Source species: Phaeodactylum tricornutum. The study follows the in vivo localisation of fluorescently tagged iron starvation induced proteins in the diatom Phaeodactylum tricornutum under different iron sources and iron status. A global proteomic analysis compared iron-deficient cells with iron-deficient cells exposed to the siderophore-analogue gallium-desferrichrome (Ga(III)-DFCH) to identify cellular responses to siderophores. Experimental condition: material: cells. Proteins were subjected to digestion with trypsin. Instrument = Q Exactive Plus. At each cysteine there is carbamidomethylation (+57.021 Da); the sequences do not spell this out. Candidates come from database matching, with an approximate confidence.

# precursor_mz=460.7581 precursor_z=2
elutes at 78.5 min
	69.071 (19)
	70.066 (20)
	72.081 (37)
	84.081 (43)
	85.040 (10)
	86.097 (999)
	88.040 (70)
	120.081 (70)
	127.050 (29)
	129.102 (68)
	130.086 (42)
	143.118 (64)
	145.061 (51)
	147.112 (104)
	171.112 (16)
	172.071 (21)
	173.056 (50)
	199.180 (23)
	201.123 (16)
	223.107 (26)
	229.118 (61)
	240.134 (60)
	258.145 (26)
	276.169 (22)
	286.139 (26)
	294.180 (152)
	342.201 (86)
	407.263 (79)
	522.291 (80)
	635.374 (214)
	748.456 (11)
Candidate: DGILDLFK
Estimated probability: 99%
Modifications: none; Formula: C43H69N9O13; Precursor mass error: +0.2 ppm; Share of listed intensity explained: 91%; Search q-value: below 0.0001; Source protein: Amino acid transporter transmembrane domain-containing protein (PTTT1_LOCUS35249, A0A8J9X5P1); Taxon: Phaeodactylum tricornutum
Fragment matches: {"84.08": "Imm-K-NH3", "86.10": "Imm-L/I", "88.04": "a1", "120.08": "Imm-F", "129.10": "y1-H2O", "130.09": "y1-NH3", "143.12": "internal GI-CO", "145.06": "a2", "147.11": "y1", "171.11": "internal GI", "173.06": "b2", "201.12": "internal LD-CO", "229.12": "internal LD", "258.15": "a3", "276.17": "y2-H2O", "286.14": "b3", "294.18": "y2", "342.20": "internal ILD", "407.26": "y3", "522.29": "y4", "635.37": "y5", "748.46": "y6"}